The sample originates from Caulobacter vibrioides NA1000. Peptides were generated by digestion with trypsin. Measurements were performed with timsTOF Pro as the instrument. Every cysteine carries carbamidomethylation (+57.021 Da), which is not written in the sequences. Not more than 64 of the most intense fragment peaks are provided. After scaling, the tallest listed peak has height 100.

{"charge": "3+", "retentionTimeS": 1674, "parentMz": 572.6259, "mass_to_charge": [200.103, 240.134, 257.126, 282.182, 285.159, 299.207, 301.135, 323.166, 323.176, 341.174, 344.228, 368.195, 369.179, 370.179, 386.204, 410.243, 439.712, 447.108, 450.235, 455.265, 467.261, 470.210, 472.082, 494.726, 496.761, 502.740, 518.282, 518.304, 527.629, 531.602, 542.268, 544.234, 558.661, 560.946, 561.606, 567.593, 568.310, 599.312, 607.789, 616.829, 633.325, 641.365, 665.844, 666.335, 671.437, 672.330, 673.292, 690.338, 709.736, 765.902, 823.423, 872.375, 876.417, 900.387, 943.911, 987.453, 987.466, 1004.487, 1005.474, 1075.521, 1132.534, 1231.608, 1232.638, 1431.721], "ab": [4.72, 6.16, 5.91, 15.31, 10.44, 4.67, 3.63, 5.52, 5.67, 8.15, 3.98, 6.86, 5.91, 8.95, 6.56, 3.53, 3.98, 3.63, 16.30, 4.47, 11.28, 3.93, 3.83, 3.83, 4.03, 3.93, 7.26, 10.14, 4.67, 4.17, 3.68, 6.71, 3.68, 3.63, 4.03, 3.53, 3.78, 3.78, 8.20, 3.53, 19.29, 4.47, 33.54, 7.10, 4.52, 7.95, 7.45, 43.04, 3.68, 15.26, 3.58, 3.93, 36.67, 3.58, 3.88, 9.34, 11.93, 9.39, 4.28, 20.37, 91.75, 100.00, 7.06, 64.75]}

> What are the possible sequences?
  ANVTVVGAQWGDEGKGK, 99%

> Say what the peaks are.
y6 (633.325) | y7 (690.338) | y8 (876.417) | y9 (1004.487) | y9 2+ (502.740) | y10 (1075.521) | y11 (1132.534) | y12 (1231.608) | y13 2+ (665.844) | y14 (1431.721) | y15 2+ (765.902) | b3 (285.159) | b4 (386.204) | b7 (641.365) | y7-H2O (672.330) | y9-NH3 (987.453) | y12-NH3 2+ (607.789) | b4-H2O (368.195) | b4-NH3 (369.179) | b5-H2O (467.261) | b9-NH3 (823.423) | int AQ (200.103) | int GAQ (257.126)

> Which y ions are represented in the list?
y6, y7, y8, y9, y10, y11, y12, y13, y14 and y15.